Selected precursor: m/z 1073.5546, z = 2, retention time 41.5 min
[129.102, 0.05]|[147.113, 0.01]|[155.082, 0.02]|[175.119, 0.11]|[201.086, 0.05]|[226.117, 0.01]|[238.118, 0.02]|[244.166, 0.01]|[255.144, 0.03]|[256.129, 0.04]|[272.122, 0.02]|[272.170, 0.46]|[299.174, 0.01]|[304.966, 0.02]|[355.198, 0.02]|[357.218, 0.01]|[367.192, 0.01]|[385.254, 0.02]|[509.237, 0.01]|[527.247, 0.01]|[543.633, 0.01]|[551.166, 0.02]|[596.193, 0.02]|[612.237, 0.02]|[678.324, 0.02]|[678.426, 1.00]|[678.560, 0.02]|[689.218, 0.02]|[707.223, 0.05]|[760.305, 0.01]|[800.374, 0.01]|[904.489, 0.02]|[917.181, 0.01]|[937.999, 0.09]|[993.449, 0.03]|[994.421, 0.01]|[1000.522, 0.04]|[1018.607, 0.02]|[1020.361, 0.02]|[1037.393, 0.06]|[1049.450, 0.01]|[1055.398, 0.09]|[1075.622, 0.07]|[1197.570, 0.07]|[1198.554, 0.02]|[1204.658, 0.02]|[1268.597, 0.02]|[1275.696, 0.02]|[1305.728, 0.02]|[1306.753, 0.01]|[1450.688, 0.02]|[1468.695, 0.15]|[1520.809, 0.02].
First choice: AEAPGTVSSAAEGPKDPPVLPR
Conf.: firm, 99%
Also possible: n/a
Modifications: none
Precursor mass error: -5.6 ppm
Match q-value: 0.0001
Species: Mus musculus
Identified fragments: [(175.119, "y(1) +R"), (272.170, "y(2) +P"), (385.254, "y(3) +L"), (678.426, "y(6) +PPV"), (1018.607, "y(9) +PKD"), (1075.622, "y(10) +G"), (1204.658, "y(11) +E"), (1275.696, "y(12) +A"), (1520.809, "y(15) +SSA"), (937.999, "y(19)++"), (201.086, "b(2) +AE"), (272.122, "b(3) +A"), (527.247, "b(6) +PGT"), (800.374, "b(9) +VSS"), (1468.695, "b(16)"), (255.144, "y(2)-NH3"), (509.237, "b(6)-H2O"), (1450.688, "b(16)-H2O"), (155.082, "internal PG"), (226.117, "internal APG"), (238.118, "internal PGT-H2O"), (256.129, "internal PGT"), (355.198, "internal PGTV")]

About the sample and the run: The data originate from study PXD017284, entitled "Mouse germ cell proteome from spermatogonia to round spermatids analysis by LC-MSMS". The sample was obtained from Mus musculus. Proteolysis was carried out with trypsin. The fragmentation method was HCD, and the measurements were made on Q Exactive HF.